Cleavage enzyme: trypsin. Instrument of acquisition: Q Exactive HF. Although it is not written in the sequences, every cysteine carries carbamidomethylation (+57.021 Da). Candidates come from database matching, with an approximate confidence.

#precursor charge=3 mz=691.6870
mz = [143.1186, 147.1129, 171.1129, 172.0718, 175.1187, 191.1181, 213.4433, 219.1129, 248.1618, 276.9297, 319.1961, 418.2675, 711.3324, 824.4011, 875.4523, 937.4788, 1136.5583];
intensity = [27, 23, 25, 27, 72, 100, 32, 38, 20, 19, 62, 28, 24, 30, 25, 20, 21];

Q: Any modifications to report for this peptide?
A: None.

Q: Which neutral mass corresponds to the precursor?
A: The m/z less the proton mass (1.00728), all multiplied by 3, is 2072.039 Da.

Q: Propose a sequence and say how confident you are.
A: NGIMHGTLINFDNEVVATK (very strong, 99%)

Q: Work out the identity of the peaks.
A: internal-GI-CO = 143.1186 | y_1 = 147.1129 | internal-GI = 171.1129 | b_2 = 172.0718 | y_2 = 248.1618 | y_3 = 319.1961 | y_4 = 418.2675 | b_7 = 711.3324 | b_8 = 824.4011 | y_8 = 875.4523 | b_9 = 937.4788 | y_10 = 1136.5583

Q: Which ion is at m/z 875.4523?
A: m/z 875.4523 is labelled y_8, which refers to the last 8 residues (DNEVVATK), charge 1+.

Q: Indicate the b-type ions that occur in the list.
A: b2, b7, b8 and b9.

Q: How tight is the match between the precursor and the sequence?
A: The error is +1.5 ppm, given a calculated m/z of 691.6860.